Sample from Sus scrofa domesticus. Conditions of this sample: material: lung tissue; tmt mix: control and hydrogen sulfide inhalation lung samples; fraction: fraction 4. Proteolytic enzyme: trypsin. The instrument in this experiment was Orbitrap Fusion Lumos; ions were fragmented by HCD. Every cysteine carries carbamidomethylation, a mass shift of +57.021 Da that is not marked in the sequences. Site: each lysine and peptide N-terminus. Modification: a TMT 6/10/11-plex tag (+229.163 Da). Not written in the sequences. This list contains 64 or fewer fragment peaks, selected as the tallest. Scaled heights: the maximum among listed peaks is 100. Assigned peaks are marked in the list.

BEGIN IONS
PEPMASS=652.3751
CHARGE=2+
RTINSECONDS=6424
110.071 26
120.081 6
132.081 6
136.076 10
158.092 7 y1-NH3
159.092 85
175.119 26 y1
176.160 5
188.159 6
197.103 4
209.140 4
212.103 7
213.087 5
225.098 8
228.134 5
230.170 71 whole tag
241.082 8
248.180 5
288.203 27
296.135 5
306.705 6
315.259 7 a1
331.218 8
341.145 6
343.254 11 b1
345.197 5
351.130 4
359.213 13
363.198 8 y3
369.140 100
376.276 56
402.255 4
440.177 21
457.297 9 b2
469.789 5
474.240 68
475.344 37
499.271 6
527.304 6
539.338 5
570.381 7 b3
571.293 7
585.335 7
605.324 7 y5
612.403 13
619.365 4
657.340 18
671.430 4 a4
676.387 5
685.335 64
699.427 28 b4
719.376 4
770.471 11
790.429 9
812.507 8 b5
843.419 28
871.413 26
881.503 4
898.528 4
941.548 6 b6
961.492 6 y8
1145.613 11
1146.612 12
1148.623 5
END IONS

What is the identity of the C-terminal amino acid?
That is arginine (R).

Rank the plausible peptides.
LNLELESTR
ID confidence: 99%
Probable co-eluting peptide: EDPNWWQASHVK (3+, m/z 652.34): 376.276: y1; 474.240: b2; 475.344: y2; 571.293: b3; 612.403: y3; 685.335: b4; 770.471: y5; 871.413: b5; 898.528: y6